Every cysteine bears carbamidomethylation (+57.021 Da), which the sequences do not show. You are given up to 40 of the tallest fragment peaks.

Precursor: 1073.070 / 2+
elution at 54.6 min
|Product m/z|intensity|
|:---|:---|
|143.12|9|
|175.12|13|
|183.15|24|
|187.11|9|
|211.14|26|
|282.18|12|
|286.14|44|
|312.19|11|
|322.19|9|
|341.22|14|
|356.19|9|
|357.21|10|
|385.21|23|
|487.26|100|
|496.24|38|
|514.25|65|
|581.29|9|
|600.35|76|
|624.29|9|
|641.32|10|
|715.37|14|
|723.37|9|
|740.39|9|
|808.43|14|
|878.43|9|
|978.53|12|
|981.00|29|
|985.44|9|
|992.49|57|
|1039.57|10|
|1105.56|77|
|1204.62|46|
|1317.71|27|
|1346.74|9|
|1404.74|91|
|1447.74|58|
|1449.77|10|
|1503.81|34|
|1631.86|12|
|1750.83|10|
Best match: GIDVQQVSLVINYDLPTNR picked at isotope +1
How sure: 90%
Chemical formula: C94H154N26O31; Theoretical neutral mass: 2143.1273 Da; Intensity explained: 77%; Backbone bonds with an ion: 14 of 18; Precursor neutral mass: 2144.125 Da (M+1 peak); Stretches of unproven order: G1-D3, P16-N18
Annotation: 175.12 y1; 487.26 y4; 600.35 y5; 715.37 y6; 878.43 y7; 992.49 y8; 1105.56 y9; 1204.62 y10; 1317.71 y11; 1404.74 y12; 1503.81 y13; 1631.86 y14; 286.14 b3; 385.21 b4; 641.32 b6; 740.39 b7; 1039.57 b10; 978.53 y17-H2O++; 496.24 b5-NH3; 624.29 b6-NH3; 723.37 b7-NH3; 143.12 a2; 357.21 a4; 183.15 internal LP-CO; 187.11 internal VS; 211.14 internal LP; 312.19 internal LPT; 356.19 internal VQQ

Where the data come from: Sample origin: Homo sapiens. Proteolysis: trypsin. Spectra were acquired by HCD fragmentation.